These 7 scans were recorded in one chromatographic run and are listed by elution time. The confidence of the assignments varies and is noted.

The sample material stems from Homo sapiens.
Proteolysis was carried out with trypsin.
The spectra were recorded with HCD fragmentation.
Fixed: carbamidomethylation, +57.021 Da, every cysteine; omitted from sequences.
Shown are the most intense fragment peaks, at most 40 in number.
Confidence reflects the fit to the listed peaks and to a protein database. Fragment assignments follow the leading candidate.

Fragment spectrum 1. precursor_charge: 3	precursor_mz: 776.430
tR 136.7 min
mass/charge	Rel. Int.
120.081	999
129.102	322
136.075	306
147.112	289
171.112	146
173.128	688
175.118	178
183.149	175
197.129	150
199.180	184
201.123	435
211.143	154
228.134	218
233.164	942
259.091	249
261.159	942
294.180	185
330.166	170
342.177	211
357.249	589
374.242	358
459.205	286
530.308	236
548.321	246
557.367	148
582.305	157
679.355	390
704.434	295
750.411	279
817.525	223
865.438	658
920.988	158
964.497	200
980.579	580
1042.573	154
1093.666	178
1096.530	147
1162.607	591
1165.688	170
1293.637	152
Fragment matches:
147.11	y1
294.18	y2
197.13	y3^2
750.41	y6
865.44	y7
964.50	y8
1162.61	y10
1293.64	y11
920.99	y16^2
261.16	b2
374.24	b3
129.10	y1-18
233.16	a2
173.13	SL-28 internal
183.15	IP-28 internal
201.12	SL internal
211.14	IP internal
228.13	QV internal
548.32	PLHSL internal
679.36	PLHSLM internal
120.08	imm F
Proposed peptide: FLIIPLHSLMPTVN(+0.98)QTQVFK
Assignment confidence: strong
Molecular formula: C110H175N25O28S; Species: Homo sapiens

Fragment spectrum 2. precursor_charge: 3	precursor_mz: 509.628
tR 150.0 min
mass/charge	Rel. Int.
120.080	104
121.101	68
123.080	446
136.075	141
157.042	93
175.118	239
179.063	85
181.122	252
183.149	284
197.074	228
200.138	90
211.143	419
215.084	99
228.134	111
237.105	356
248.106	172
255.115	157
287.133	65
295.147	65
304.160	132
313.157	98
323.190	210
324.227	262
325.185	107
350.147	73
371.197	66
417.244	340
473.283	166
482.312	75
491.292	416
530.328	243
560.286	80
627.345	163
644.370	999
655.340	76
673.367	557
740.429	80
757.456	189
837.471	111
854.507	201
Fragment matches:
175.12	y1
304.16	y2
417.24	y3
530.33	y4
644.37	y5
757.46	y6
854.51	y7
211.14	b2
324.23	b3
673.37	b5
287.13	y2-17
627.35	y5-17
740.43	y6-17
183.15	a2
200.14	LN-28 internal
228.13	LN internal
325.19	PLN internal
350.15	WY internal
560.29	IWYP internal
136.08	imm Y
Proposed peptide: PLIWYPLNLLER
Assignment confidence: very strong
Molecular formula: C75H115N17O17; Species: Homo sapiens

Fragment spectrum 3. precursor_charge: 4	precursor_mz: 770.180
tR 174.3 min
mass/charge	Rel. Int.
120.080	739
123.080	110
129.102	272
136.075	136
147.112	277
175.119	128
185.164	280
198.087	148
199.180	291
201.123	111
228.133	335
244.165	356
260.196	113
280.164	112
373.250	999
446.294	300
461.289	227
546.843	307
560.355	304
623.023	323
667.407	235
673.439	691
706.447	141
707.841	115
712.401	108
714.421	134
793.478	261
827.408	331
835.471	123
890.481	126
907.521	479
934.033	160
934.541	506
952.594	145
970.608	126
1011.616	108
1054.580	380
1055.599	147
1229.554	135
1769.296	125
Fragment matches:
147.11	y1
260.20	y2
446.29	y4
706.45	y6
793.48	y7
907.52	y8
1054.58	y9
560.36	b5
673.44	b6
970.61	b9
129.10	y1-18
890.48	y8-17
952.59	b9-18
712.40	b13-18^2
185.16	a2
201.12	LS internal
228.13	NL internal
461.29	LPHL internal
120.08	imm F
Proposed peptide: VLPHLIPLSIEN(+0.98)NLNLNQFNSFISVIK
Assignment confidence: very weak
Other candidates: VLPHLIPLSIENNLN(+0.98)LNQFNSFISVIK - very weak; VLPHLIPLSIENN(+0.98)LNLNQFNSFISVIK - very weak; VLPHLIPLSIENNLNLN(+0.98)QFNSFISVIK - very weak

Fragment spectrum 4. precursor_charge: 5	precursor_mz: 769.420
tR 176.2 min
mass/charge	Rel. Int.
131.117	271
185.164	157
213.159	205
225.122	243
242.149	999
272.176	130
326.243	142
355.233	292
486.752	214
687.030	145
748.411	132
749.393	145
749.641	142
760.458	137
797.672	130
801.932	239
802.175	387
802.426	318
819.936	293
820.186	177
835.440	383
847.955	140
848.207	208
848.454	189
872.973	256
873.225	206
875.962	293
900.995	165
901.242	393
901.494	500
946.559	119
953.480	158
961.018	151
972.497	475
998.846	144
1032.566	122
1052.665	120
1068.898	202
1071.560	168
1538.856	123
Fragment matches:
748.41	y6
835.44	y7
972.50	y8
486.75	y8^2
1071.56	y9
875.96	y16^2
961.02	y18^2
242.15	b2
355.23	b3
1032.57	b30^3
225.12	b2-17
326.24	LVL internal
Proposed peptide: LQLVLAPLHSLASQ(+0.98)ALEHGLPDPGSLLVHSFQQLGR
Assignment confidence: moderate
Other candidates: LQLVLAPLHSLASQALEHGLPDPGSLLVHSFQQLGR picked at isotope +1 - very weak
Species: Homo sapiens

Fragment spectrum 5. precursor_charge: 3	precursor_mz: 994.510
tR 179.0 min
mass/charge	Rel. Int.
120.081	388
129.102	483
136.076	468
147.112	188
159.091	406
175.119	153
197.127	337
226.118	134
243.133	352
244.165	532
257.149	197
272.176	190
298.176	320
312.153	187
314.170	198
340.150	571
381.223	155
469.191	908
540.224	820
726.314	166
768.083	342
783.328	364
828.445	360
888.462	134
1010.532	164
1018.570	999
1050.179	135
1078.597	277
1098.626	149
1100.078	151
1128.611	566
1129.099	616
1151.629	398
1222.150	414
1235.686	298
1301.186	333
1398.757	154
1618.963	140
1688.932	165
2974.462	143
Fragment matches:
147.11	y1
244.17	y2
381.22	y3
1098.63	y10
1235.69	y11
1398.76	y12
1018.57	y18^2
1128.61	y20^2
340.15	b3
469.19	b4
540.22	b5
726.31	b6
783.33	b7
129.10	y1-18
312.15	a3
197.13	PV internal
243.13	LE internal
298.18	PVT internal
314.17	LEA internal
120.08	imm F
136.08	imm Y
159.09	imm W
Proposed peptide: (-17.03)-QDLEAWGYPVTLQVYHGLLSFTVHPK
Assignment confidence: strong
Molecular formula: C142H205N33O38; Species: Homo sapiens

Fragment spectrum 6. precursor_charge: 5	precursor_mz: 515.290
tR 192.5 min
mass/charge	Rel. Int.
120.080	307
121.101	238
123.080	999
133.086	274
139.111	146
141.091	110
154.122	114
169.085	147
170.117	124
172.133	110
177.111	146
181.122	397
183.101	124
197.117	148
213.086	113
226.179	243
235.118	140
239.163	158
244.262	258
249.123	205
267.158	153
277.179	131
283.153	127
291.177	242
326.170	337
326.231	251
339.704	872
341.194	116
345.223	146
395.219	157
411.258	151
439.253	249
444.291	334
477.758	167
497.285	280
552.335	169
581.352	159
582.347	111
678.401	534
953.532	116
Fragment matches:
345.22	y3
444.29	y4
581.35	y5
291.18	y5^2
678.40	y6
339.70	y6^2
477.76	y8^2
326.17	b3
439.25	b4
552.34	b5
582.35	b10^2
395.22	y7-18^2
411.26	a4
213.09	PD internal
235.12	PH internal
120.08	imm F
Proposed peptide: LPDLIIFLHTLNN(+0.98)IFEPHVAVR
Assignment confidence: weak
Other candidates: LPDLIIFLHTLN(+0.98)NIFEPHVAVR - weak
Species: Homo sapiens

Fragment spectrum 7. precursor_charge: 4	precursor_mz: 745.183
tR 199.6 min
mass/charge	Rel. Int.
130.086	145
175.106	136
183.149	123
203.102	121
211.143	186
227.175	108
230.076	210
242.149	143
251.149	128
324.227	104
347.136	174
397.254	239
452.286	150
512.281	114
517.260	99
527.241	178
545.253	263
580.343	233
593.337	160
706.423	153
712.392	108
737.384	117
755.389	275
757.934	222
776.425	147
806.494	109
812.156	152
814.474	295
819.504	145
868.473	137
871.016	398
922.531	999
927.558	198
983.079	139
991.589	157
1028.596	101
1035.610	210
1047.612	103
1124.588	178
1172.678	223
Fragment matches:
397.25	y3
512.28	y4
712.39	y6
922.53	y8
1035.61	y9
1172.68	y10
757.93	y13^2
814.47	y14^2
871.02	y15^2
927.56	y16^2
991.59	y17^2
203.10	b2
545.25	b5
755.39	b7
868.47	b8
1124.59	b10
1028.60	b18^2
130.09	y1-17
593.34	y5-18
983.08	y17-17^2
527.24	b5-18
737.38	b7-18
175.11	a2
517.26	a5
183.15	IP-28 internal
211.14	IP internal
227.18	LL internal
230.08	NN(+0.98) internal
242.15	LQ internal
251.15	HL internal
324.23	IPL internal
452.29	PLLQ internal
580.34	PLLQQ internal
Proposed peptide: TTNN(+0.98)IPLLQQILLTLQHLPLTVDHLK
Assignment confidence: weak
Other candidates: TTN(+0.98)NIPLLQQILLTLQHLPLTVDHLK - weak
Species: Homo sapiens